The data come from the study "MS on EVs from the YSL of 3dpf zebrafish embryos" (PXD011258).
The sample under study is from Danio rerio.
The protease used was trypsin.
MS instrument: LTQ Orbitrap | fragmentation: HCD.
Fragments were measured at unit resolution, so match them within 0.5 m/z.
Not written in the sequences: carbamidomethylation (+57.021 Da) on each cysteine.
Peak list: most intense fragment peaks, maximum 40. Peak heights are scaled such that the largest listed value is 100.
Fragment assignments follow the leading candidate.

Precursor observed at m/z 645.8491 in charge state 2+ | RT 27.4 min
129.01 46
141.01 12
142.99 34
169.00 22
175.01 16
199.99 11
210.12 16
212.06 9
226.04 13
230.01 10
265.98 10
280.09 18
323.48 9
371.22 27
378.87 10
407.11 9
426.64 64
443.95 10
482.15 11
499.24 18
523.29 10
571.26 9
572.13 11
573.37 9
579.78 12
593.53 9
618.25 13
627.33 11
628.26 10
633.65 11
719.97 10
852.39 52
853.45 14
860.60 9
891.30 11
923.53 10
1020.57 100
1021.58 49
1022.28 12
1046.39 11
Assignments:
mz,ion
175.01,y1 +R
371.22,y3 +PV
499.24,y4 +Q
627.33,y5 +Q
852.39,y7 +PQ
426.64,y7^2+
923.53,y8 +A
1020.57,y9 +P
142.99,b2 +AA
482.15,y4-17
853.45,y7 iso1
1021.58,y9 iso1
Peptide call: AAQPAPQQQPVR - 99%
PTMs: none; Theoretical neutral mass: 1289.6840 Da; Error: -0.3 ppm; Matched intensity: 54%; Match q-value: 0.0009; Protein: Lipoma-preferred partner isoform X1 (lpp, A0AB32TPX2); Residues: 238-249; Taxon: Danio rerio